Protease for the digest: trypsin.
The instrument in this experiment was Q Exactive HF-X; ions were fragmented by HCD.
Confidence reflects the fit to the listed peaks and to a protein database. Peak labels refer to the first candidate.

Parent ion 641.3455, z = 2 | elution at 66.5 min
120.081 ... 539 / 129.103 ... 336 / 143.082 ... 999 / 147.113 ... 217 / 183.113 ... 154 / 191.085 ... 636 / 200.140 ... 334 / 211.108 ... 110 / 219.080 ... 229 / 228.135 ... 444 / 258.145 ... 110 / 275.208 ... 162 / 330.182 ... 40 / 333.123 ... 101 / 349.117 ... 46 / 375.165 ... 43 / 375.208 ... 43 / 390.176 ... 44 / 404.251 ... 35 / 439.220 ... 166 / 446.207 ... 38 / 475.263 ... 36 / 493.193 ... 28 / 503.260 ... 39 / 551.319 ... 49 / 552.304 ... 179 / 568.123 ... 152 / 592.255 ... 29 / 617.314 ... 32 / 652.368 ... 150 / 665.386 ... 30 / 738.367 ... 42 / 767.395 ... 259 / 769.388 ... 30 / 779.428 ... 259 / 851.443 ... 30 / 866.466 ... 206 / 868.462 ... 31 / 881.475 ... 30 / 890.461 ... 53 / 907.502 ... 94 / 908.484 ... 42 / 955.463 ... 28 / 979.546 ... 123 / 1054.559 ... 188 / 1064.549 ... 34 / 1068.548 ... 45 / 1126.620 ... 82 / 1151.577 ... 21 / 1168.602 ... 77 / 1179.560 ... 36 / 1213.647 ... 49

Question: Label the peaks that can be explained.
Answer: 147.113: y1 +K; 439.220: y3 +YE; 552.304: y4 +L; 665.386: y5 +I; 779.428: y6 +N; 907.502: y7 +Q; 1054.559: y8 +F; 1168.602: y9 +N; 228.135: b2 +IN; 375.208: b3 +F; 503.260: b4 +Q; 617.314: b5 +N; 129.103: y1-H2O; 258.145: y2-H2O; 890.461: y7-NH3; 1151.577: y9-NH3; 211.108: b2-NH3; 200.140: a2; 390.176: NFQ internal; 120.081: immonium F

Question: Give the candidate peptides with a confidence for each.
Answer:
* INFQNILYEK - near certain, 99%